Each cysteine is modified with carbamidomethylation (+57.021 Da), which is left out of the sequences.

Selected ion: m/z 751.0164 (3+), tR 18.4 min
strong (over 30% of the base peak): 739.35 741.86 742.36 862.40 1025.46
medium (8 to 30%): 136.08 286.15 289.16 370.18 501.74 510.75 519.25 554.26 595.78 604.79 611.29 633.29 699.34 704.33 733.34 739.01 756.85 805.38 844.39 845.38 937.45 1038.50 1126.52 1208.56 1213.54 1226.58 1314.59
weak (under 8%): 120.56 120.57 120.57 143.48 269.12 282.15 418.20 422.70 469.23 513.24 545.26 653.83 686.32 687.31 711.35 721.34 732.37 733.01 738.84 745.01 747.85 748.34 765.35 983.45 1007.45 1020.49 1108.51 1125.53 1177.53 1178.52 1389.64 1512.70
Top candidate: ERPNNQPTTSTYGTANTENR (prob. 0.99)
Modifications: none; Theoretical neutral mass: 2250.0261 Da; Matched intensity: 74%; Taxon: Caenorhabditis elegans; Order not fixed by the main ion series: E1-R2, P3-N5, P7-T8, N19-R20
Peak assignments: 862.40 y(8), 739.35 b(6), 1025.46 y(9), 704.33 y(6), 633.29 y(5), 805.38 y(7), 1213.54 y(11), 510.75 b(9)-H2O 2+, 136.08 imm(Y), 1126.52 y(10), 1226.58 b(11), 286.15 b(2), 1208.56 b(11)-H2O, 604.79 b(11)-H2O 2+, 844.39 y(8)-H2O, 1038.50 b(9), 937.45 b(8), 845.38 y(8)-NH3, 554.26 b(10)-H2O 2+, 289.16 y(2), 1314.59 y(12), 370.18 b(6) 2+, 611.29 b(5), 519.25 y(4), 756.85 y(14) 2+, 745.01 parent-H2O 3+, 269.12 b(2)-NH3, 1007.45 y(9)-H2O, 721.34 b(6)-H2O, 1125.53 b(10), 686.32 y(6)-H2O, 1108.51 b(10)-NH3, 711.35 a(6), 469.23 b(8) 2+, 418.20 y(3), 1020.49 b(9)-H2O, 748.34 y(14)-NH3 2+, 747.85 y(14)-H2O 2+, 1389.64 b(12), 513.24 y(9) 2+, 1512.70 y(14), 422.70 y(8)-H2O 2+, 765.35 b(14)-H2O 2+, 983.45 y(18) 2+

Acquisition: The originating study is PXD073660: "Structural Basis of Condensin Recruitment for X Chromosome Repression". The sample was sourced from Caenorhabditis elegans. Recombinant proteins cross-linked with 0.5 mM BS3, cross-linked bands excised from SDS-PAGE, in-gel trypsin digest; Vanquish Neo with 50 cm µPAC Neo column, 60 min gradient; Orbitrap Ascend DDA, stepped HCD. Conditions of this sample: treatment: BS3 cross-linking; dose: 0.5 mM BS3; extract: in-gel trypsin digest of cross-linked bands. The sample was digested using trypsin. Analysis was carried out on Orbitrap Ascend.